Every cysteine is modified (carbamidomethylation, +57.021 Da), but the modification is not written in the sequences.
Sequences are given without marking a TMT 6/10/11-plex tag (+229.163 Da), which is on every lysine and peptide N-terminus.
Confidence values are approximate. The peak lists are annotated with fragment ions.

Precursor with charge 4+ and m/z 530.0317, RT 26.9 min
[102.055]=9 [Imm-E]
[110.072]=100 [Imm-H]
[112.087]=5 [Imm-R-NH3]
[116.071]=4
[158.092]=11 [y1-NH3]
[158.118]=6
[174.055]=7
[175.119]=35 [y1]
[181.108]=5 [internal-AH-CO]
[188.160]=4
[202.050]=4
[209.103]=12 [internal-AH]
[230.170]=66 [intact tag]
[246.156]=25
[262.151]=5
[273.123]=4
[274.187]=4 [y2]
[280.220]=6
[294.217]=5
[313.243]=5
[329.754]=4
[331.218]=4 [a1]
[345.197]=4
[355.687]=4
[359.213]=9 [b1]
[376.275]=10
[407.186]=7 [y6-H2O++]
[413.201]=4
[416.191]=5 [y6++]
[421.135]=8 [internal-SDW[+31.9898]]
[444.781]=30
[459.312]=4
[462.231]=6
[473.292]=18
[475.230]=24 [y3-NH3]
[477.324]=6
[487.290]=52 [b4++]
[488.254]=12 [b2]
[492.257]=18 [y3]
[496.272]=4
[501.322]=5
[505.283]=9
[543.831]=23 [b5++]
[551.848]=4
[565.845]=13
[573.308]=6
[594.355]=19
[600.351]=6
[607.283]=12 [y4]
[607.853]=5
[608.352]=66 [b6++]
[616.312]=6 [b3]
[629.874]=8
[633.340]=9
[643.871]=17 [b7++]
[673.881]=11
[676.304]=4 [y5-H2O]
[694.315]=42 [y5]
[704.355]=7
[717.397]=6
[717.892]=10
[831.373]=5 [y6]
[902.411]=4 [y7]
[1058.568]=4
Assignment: EEQKLEAHSDW[+31.9898]VR
Posterior probability: 90%
Intensity explained: 66%; Bonds covered: 12 of 12; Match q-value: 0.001; Protein match: Protein SEC13 homolog (Sec13, Q9D1M0); Species: Mus musculus; Precursor neutral mass: 2116.098 Da; Order not fixed by the main ion series: none

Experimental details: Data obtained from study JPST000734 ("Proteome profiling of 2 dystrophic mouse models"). Species sampled: Mus musculus. Sample conditions: strain: C57BL/6 background; material: tibialis anterior muscle; health: mixed: healthy and Duchenne muscular dystrophy models; multiplexed genotypes: wild type, mdx, mdx52 (3 mice each); fraction: IEF fraction 64. Protease used: trypsin. Fragmentation was carried out by HCD, with Q Exactive as the instrument.